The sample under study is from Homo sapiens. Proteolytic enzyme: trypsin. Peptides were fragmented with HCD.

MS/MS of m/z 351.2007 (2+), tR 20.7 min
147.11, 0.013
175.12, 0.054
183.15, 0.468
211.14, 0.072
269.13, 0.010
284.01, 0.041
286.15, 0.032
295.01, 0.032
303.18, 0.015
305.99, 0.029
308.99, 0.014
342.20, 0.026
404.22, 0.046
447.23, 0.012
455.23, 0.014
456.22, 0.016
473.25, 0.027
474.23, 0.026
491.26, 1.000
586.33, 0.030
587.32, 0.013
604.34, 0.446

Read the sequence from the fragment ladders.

At charge 2+, a precursor m/z of 351.2007 gives a neutral mass of 700.387 Da.

y series, read from the C-terminus, beginning at water plus a proton (19.018):
y1 175.12: +156.10 = R
y2 303.18: +128.06 = Q
y3 404.22: +101.04 = T
y4 491.26: +87.04 = S
y5 604.34: +113.08 = L/I
Difference between MH+ and the last y ion: 97.05 = P

The matching peptide is PISTQR; 700.387 Da is its calculated mass. Note that the steps do not separate L from I.

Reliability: 98%
Peak labels:
mz,ion
175.12,y1
303.18,y2
404.22,y3
491.26,y4
604.34,y5
211.14,b2
286.15,y2-NH3
473.25,y4-H2O
474.23,y4-NH3
586.33,y5-H2O
587.32,y5-NH3
183.15,a2
342.20,p-H2O++